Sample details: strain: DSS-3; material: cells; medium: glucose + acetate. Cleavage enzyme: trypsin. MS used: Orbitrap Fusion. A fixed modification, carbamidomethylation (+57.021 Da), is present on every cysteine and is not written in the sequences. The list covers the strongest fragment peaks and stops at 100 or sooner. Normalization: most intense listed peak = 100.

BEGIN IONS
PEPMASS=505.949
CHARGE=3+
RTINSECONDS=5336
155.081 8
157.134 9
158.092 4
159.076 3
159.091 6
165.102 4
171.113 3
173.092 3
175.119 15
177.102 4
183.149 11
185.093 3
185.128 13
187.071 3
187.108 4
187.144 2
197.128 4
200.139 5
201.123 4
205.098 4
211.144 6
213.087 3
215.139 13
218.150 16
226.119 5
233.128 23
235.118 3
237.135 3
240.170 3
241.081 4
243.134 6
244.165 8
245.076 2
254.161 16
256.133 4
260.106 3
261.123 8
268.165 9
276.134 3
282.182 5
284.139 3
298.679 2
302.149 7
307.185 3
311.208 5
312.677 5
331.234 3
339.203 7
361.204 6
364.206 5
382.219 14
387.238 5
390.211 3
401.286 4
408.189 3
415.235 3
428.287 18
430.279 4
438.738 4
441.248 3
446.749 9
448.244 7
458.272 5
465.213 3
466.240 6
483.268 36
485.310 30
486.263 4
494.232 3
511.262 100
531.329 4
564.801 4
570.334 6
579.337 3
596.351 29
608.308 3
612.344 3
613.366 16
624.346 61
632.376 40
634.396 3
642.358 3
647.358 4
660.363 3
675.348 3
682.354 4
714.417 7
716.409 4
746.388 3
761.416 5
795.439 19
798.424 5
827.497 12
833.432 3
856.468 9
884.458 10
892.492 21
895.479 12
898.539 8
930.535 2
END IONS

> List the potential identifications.
RPQELPYFGPLAK (confidence 0.99)

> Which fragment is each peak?
mz,ion
155.081,internal-GP
157.134,internal-LA-CO
177.102,internal-FG-CO
183.149,internal-LP-CO
185.128,internal-LA
200.139,y2-H2O
201.123,y2-NH3
205.098,internal-FG
211.144,internal-LP
215.139,internal-EL-CO
218.150,y2
226.119,internal-PQ
233.128,internal-PY-CO
237.135,b2-NH3
243.134,internal-EL
254.161,b2
256.133,b4(2+)
261.123,internal-PY
268.165,internal-GPL
282.182,internal-PLA
302.149,internal-FGP
312.677,b5(2+)
331.234,y3
339.203,internal-GPLA
361.204,b6(2+)
364.206,b3-H2O
382.219,b3
408.189,internal-PYF
415.235,internal-FGPL
428.287,y4
446.749,y8(2+)
465.213,internal-PYFG
483.268,a4
485.310,y5
494.232,b4-NH3
511.262,b4
596.351,a5
624.346,b5
632.376,y6
675.348,internal-PYFGPL
795.439,y7
856.468,a7
884.458,b7
892.492,y8

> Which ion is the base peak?
mz=511.262; ion=b4; description=the first 4 residues (RPQE), charge 1+

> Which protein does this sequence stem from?
Benzoyl-CoA oxygenase, A subunit (boxA, Q5LM61, Ruegeria pomeroyi), residues 270 to 282.